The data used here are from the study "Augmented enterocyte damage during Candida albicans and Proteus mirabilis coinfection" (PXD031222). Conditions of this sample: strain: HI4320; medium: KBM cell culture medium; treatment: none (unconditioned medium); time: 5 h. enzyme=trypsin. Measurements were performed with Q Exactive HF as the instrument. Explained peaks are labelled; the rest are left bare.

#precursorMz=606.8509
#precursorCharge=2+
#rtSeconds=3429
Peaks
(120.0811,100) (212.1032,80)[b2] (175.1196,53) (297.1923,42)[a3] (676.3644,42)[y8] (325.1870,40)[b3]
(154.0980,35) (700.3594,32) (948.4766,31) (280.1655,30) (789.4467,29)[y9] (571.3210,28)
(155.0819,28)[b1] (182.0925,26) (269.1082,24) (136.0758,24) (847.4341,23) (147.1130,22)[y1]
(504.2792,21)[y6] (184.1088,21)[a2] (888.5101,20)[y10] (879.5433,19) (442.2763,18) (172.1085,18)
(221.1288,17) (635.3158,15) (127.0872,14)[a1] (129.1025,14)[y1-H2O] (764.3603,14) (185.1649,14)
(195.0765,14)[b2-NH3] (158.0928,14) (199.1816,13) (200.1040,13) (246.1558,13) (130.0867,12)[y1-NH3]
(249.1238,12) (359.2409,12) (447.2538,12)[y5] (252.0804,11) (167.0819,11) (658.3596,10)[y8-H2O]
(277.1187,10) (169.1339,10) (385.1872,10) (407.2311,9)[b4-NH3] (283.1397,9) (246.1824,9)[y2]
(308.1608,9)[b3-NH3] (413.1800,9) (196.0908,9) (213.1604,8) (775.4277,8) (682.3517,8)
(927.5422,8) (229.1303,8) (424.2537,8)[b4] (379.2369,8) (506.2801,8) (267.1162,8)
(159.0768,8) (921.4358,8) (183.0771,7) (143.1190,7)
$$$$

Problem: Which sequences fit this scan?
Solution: {"[Delta:H(2)C(2)]-QGIVLATGGGSVK": "90%"}

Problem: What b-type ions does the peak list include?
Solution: b1, b2, b3 and b4.

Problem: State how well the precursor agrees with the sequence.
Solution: The expected m/z is 606.8510, making the error -0.1 ppm.